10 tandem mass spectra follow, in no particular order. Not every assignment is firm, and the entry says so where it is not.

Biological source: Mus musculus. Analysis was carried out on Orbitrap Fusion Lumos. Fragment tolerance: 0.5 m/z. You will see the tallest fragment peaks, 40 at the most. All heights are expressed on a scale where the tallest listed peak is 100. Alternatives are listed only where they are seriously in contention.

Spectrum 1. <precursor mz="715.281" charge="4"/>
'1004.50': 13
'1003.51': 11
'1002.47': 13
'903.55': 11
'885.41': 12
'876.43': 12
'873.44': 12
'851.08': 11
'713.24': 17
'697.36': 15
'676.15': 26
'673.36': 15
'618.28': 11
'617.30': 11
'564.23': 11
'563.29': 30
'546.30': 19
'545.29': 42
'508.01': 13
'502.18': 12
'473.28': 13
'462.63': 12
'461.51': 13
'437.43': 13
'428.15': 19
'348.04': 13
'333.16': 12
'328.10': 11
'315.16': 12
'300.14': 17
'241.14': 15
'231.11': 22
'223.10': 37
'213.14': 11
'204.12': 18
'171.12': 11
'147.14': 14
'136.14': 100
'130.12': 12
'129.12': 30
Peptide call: unassigned
Measured neutral mass: 2857.095 Da

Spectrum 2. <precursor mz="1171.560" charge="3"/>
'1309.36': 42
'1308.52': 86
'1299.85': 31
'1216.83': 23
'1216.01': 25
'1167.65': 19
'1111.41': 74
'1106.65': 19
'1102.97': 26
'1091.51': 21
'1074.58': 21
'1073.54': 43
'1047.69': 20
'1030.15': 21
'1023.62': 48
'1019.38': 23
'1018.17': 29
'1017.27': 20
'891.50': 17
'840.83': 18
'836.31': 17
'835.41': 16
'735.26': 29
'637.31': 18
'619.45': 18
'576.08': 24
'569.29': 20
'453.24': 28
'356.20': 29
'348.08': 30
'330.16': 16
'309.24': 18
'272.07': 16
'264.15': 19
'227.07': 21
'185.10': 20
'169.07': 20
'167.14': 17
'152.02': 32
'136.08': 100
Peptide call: unidentified
Measured neutral mass: 3511.658 Da

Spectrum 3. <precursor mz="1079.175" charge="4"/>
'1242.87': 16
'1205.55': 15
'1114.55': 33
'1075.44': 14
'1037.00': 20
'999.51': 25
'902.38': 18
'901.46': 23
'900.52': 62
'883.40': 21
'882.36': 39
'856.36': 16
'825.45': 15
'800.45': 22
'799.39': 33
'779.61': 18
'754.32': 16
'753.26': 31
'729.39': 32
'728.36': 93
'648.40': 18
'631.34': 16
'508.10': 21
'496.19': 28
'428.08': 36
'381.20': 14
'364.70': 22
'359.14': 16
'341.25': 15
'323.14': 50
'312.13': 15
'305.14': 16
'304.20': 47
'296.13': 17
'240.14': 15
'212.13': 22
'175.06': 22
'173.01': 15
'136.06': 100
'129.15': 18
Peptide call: no peptide assigned
Measured neutral mass: 4312.671 Da

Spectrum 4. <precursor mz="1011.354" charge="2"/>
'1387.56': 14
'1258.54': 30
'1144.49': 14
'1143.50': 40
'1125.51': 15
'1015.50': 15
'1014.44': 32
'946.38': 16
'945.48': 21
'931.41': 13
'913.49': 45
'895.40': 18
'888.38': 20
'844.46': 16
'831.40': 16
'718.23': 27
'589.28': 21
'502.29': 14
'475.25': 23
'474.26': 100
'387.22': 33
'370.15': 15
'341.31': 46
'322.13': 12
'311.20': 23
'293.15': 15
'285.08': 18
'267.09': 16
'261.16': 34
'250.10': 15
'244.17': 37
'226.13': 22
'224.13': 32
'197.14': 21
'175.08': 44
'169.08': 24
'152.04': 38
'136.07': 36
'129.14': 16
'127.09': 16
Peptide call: GPS(ph)SQEDES(ph)GGLEDSPDR (70%) or GPSS(ph)QEDES(ph)GGLEDSPDR (25%)
The fragments leave the site open.
Measured neutral mass: 2020.693 Da
Peak assignments (top candidate):
175.08,y1
387.22,y3
474.26,y4
589.28,y5
718.23,y6
831.40,y7
888.38,y8
945.48,y9
322.13,b3
370.15,y3-NH3
1014.44,y10-H3PO4
1143.50,y11-H3PO4
1258.54,y12-H3PO4
1387.56,y13-H3PO4
224.13,b3-H3PO4
311.20,b4-H3PO4
127.09,a2
475.25,y4 isotope
946.38,y9 isotope
1015.50,y10-H3PO4 isotope
1144.49,y11-H3PO4 isotope

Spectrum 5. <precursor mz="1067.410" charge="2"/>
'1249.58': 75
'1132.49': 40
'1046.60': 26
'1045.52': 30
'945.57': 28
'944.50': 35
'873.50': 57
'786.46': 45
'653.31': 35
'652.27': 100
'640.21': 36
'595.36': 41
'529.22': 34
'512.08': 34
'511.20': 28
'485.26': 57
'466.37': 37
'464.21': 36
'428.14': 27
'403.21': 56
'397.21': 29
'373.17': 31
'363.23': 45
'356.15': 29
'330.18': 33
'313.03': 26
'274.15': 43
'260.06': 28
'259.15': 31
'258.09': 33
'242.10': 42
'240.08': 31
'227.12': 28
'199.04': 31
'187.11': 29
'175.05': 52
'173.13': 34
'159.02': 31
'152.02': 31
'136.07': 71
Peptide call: not identified
Measured neutral mass: 2132.805 Da

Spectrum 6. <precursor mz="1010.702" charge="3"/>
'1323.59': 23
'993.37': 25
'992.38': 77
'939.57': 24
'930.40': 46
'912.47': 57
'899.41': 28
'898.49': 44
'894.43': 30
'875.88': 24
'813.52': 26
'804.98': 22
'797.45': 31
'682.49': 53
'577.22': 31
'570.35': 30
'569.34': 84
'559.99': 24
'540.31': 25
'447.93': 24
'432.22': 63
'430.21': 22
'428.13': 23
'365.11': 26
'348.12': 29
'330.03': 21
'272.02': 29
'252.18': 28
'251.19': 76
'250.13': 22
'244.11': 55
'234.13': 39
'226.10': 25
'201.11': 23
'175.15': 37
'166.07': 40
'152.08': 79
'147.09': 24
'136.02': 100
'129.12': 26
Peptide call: unassigned
Measured neutral mass: 3029.084 Da

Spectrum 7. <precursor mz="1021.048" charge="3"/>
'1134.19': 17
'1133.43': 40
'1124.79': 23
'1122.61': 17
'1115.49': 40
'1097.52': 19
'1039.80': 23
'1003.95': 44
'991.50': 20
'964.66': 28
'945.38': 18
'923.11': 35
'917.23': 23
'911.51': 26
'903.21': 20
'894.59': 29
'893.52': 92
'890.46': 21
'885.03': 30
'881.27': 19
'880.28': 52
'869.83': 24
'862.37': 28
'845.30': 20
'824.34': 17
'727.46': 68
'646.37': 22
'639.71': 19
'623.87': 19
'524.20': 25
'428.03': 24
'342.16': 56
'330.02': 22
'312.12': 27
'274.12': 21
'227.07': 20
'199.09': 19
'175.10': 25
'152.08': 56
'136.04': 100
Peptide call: no confident match
Measured neutral mass: 3060.122 Da

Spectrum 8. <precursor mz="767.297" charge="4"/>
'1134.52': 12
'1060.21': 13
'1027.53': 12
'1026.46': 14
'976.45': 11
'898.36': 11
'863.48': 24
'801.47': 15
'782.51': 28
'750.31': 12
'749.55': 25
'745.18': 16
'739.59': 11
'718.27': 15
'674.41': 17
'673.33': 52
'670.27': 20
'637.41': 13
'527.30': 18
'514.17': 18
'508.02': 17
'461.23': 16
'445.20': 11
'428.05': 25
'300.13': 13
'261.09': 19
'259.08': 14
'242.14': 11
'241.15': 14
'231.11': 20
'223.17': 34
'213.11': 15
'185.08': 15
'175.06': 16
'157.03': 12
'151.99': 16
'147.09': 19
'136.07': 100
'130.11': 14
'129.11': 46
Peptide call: not identified
Measured neutral mass: 3065.159 Da

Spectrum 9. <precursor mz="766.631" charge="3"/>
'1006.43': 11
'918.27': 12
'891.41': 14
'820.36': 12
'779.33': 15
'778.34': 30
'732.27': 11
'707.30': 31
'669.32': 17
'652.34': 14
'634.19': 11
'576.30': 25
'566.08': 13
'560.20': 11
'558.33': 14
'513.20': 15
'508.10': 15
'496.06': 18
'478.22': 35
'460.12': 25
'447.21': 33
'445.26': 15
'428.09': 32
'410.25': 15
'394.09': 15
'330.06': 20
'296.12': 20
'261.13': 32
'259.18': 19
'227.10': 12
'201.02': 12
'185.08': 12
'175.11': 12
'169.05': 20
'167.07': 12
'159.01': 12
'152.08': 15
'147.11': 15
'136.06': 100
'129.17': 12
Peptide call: S(ph)PESLSS(ph)PAM(ox)EDLAMEWGGK (45%) or SPESLS(ph)S(ph)PAM(ox)EDLAMEWGGK (25%) or SPES(ph)LSS(ph)PAM(ox)EDLAMEWGGK (15%) or S(ph)PESLS(ph)SPAM(ox)EDLAMEWGGK (10%)
The fragments leave the site open.
Measured neutral mass: 2296.871 Da
Peak assignments (top candidate):
147.11,y1
261.13,y3
447.21,y4
576.30,y5
707.30,y6
778.34,y7
891.41,y8
1006.43,y9
394.09,b3
129.17,y1-H2O
558.33,y5-H2O
167.07,b2-H3PO4
296.12,b3-H3PO4
918.27,b9-H3PO4
159.01,imm W
779.33,y7 isotope

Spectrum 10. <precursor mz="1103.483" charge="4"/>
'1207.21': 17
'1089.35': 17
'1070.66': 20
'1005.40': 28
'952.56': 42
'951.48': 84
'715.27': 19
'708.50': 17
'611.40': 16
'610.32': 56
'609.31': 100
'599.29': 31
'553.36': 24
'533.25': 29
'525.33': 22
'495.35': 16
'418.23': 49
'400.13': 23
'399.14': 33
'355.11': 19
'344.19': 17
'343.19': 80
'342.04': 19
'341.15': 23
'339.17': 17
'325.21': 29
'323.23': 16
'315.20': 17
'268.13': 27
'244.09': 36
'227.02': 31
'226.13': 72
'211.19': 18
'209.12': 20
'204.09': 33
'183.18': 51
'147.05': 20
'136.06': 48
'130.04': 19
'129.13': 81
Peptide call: no confident match
Measured neutral mass: 4409.903 Da